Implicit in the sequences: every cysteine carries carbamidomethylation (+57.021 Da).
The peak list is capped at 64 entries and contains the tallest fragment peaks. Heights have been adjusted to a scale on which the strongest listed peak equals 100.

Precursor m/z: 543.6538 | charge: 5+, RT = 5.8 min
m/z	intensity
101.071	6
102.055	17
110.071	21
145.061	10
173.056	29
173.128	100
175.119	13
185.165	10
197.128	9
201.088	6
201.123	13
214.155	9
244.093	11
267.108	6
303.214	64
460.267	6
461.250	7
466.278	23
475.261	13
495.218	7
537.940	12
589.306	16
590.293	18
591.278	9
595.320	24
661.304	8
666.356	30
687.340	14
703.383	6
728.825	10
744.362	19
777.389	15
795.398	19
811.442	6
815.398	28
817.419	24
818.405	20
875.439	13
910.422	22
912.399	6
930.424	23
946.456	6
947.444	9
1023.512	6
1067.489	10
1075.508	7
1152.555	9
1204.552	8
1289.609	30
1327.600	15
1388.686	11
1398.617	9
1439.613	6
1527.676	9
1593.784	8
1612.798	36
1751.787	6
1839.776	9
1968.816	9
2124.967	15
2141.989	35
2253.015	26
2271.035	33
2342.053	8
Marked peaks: y1+ +R 175.12 | y2+ +K 303.21 | y4+ +GD 475.26 | y5+ +D 590.29 | y6+ +P 687.34 | y7+ +G 744.36 | y8+ +A 815.40 | y9+ +D 930.42 | y10+ +H 1067.49 | y17+ 1751.79 | y20+ +FSR 2141.99 | y21+ +E 2271.04 | y22+ +A 2342.05 | b2+ +SL 201.12 | b21+ 2124.97 | y21-H2O+ 2253.02 | a2+ 173.13 | int. DG-CO 145.06 | int. DG 173.06 | int. AE 201.09 | int. EN 244.09 | imm. E 102.06 | imm. H 110.07
Sequence: SLDGAEFSRPASVSENHDAGPDGDKR
Est. probability: 0.99
Molecular formula: C111H172N36O44 | Monoisotopic mass: 2713.2328 Da | Error: -0.1 ppm | Bond coverage: 14 of 25 | Measured neutral mass: 2713.233 Da

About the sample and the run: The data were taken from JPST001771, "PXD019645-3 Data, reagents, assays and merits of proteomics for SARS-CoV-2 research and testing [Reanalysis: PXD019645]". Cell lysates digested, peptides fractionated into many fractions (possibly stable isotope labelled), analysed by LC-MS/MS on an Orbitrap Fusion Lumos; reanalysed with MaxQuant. The proteins were cleaved with trypsin. Mass spectrometer: Orbitrap Fusion Lumos.